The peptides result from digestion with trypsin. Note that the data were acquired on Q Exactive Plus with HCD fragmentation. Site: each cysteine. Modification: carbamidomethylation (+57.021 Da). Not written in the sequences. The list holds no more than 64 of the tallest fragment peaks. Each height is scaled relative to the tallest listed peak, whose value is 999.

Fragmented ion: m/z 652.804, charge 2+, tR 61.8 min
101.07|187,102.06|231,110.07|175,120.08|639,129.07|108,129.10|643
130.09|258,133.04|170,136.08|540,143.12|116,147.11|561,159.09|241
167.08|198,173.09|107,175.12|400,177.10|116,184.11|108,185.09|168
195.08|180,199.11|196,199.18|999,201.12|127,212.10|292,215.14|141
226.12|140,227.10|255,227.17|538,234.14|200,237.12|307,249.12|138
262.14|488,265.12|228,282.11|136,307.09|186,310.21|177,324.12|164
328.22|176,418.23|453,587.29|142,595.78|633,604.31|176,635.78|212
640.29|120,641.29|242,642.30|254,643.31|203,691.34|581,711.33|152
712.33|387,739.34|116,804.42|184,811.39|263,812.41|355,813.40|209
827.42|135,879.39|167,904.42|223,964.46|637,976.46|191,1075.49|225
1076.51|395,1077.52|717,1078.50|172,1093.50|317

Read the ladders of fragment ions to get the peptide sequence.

The precursor ion at m/z 652.804 carries charge 2+, so its neutral mass is 1303.593 Da.

Beginning at water plus a proton (19.018), read the y ions from the C-terminus:
y1 147.11: +128.09 = K
y2 262.14: +115.03 = D
y ion 418.23: +156.09 = possibly R, or G + V
y ion 604.31: +186.08 = W
y ion 691.34: +87.03 = S
y ion 804.42: +113.08 = L/I
y ion 964.46: +160.04 = C(+57.02)
y ion 1093.50: +129.04 = E
Difference between MH+ and the last y ion: 211.10 = possibly N + P

Partial sequence: [211.10 Da]ECLSW[156.09 Da]DK. Any L could be I.

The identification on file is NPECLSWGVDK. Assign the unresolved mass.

- NP: calculated 211.096, observed 211.10
- GV: calculated 156.090, observed 156.09
Calculated mass 1303.587 Da; observed 1303.593 Da.

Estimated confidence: 90%
Annotated peaks: 102.06 immonium E, 129.10 y1-H2O+, 130.09 y1-NH3+, 133.04 immonium C(cam), 147.11 y1+, 159.09 immonium W, 184.11 a2+, 195.08 b2-NH3+, 212.10 b2+, 262.14 y2+, 324.12 b3-NH3+, 418.23 y4+, 587.29 y5-NH3+, 595.78 y10++, 604.31 y5+, 691.34 y6+, 804.42 y7+, 964.46 y8+, 1075.49 y9-H2O+, 1093.50 y9+